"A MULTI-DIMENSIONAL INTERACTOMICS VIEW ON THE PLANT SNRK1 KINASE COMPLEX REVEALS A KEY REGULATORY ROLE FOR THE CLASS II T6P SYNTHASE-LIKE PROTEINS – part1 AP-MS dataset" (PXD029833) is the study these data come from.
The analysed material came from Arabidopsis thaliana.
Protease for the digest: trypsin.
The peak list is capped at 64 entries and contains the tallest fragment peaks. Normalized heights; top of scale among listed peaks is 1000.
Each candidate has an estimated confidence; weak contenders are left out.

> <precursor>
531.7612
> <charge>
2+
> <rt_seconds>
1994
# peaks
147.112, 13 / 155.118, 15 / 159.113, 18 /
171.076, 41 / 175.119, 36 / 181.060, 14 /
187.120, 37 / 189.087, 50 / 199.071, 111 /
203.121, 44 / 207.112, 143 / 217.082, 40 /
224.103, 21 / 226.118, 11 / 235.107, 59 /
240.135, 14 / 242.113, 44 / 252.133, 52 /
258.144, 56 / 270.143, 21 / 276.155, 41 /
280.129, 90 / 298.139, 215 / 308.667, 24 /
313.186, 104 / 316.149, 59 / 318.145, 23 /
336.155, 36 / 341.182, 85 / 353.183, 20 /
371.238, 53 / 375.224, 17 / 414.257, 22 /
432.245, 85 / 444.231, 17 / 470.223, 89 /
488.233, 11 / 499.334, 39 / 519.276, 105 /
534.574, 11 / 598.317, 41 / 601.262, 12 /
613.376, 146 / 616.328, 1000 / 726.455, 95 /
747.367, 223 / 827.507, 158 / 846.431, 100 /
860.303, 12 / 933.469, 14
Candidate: ESVMPSGVEK
Probability: 99%
Elemental formula: C44H75N11O17S; Calculated mass: 1061.5063 Da; Error: +1.4 ppm; Share of listed intensity explained: 65%; Cleavages seen: 9 of 9; Observed mass: 1061.508 Da
Assignments: 147.112 is y1 | 189.087 is a2 | 199.071 is b2-18 | 217.082 is b2 | 224.103 is int(PSG-18) | 242.113 is int(PSG) | 258.144 is y2-18 | 276.155 is y2 | 298.139 is b3-18 | 308.667 is y6^2 | 316.149 is b3 | 318.145 is int(SVM) | 341.182 is int(PSGV) | 375.224 is y3 | 432.245 is y4 | 470.223 is int(PSGVE) | 519.276 is y5 | 598.317 is y6-18 | 616.328 is y6 | 747.367 is y7 | 846.431 is y8 | 933.469 is y9